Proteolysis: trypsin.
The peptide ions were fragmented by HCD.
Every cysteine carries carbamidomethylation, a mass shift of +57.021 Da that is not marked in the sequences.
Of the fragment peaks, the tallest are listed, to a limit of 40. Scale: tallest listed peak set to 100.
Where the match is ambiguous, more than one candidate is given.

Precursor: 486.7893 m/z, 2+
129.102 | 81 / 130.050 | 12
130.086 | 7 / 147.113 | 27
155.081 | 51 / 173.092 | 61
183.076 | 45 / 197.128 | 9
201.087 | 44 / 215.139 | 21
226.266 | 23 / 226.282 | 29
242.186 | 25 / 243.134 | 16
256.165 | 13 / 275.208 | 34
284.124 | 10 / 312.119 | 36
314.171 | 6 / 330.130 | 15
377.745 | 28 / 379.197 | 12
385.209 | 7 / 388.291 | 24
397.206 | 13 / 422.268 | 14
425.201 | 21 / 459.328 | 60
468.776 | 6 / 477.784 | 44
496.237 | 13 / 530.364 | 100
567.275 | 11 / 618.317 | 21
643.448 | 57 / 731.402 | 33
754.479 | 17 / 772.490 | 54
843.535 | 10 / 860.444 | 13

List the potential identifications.
EAELAALKK (secure, 99%)

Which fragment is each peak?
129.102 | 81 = y(1)-H2O / 130.050 | 12 = n/a
130.086 | 7 = y(1)-NH3 / 147.113 | 27 = y(1)
155.081 | 51 = n/a / 173.092 | 61 = a(2)
183.076 | 45 = b(2)-H2O / 197.128 | 9 = n/a
201.087 | 44 = b(2) / 215.139 | 21 = int EL-CO
226.266 | 23 = n/a / 226.282 | 29 = n/a
242.186 | 25 = int LK / 243.134 | 16 = int EL
256.165 | 13 = int LAA / 275.208 | 34 = y(2)
284.124 | 10 = n/a / 312.119 | 36 = b(3)-H2O
314.171 | 6 = int AEL / 330.130 | 15 = b(3)
377.745 | 28 = y(7)-H2O++ / 379.197 | 12 = n/a
385.209 | 7 = int AELA / 388.291 | 24 = y(3)
397.206 | 13 = n/a / 422.268 | 14 = y(8)++
425.201 | 21 = b(4)-H2O / 459.328 | 60 = y(4)
468.776 | 6 = n/a / 477.784 | 44 = p-H2O++
496.237 | 13 = b(5)-H2O / 530.364 | 100 = y(5)
567.275 | 11 = b(6)-H2O / 618.317 | 21 = n/a
643.448 | 57 = y(6) / 731.402 | 33 = n/a
754.479 | 17 = y(7)-H2O / 772.490 | 54 = y(7)
843.535 | 10 = y(8) / 860.444 | 13 = n/a

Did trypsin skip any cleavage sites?
The missed-cleavage count is 1, with no cut after K8.

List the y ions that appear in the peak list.
y1, y2, y3, y4, y5, y6, y7 and y8.

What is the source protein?
Uncharacterized protein (CHLRE_10g417700v5, A8ID84, Chlamydomonas reinhardtii), residues 145 to 153 (shared; other genes: 1).